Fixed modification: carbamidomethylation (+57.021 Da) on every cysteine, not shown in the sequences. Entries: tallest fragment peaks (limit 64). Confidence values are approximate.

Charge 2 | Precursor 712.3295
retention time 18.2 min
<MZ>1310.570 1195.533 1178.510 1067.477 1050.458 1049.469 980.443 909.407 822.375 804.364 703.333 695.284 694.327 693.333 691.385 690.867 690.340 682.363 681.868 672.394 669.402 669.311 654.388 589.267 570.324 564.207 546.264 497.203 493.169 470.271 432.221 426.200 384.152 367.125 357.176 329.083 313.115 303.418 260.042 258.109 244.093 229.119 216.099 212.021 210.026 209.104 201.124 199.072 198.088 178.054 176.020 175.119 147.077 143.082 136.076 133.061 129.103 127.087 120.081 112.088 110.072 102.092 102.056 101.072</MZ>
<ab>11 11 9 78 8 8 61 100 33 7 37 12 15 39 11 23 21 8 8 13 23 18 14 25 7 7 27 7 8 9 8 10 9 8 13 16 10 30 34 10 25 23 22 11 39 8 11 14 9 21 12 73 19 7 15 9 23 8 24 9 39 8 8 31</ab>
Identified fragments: 175.12 y1 | 432.22 y3 | 546.26 y4 | 693.33 y5 | 822.38 y6 | 909.41 y7 | 980.44 y8 | 1067.48 y9 | 1195.53 y10 | 1310.57 y11 | 229.12 b2 | 357.18 b3 | 804.36 y6-H2O | 1049.47 y9-H2O | 1050.46 y9-NH3 | 1178.51 y10-NH3 | 589.27 y10-H2O²⁺ | 426.20 b4-H2O | 201.12 a2 | 198.09 int(QS-H2O) | 216.10 int(QS) | 244.09 int(DQ) | 258.11 int(QE) | 101.07 immonium Q | 102.06 immonium E | 112.09 immonium R-NH3 | 120.08 immonium F
Possible identities: {"IDQSASEFNQER": "very strong, 99%"}
Calculated monoisotopic mass: 1422.6375 Da
Precursor mass error: +4.9 ppm
Intensity explained: 54%
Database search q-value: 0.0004
Species: Candidatus Nitrospira
Neutral mass: 1422.644 Da

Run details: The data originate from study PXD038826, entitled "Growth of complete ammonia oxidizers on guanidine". The biological source of the sample is Candidatus Nitrospira inopinata. Enzyme used for proteolysis: trypsin. Measured on Q Exactive HF (HCD).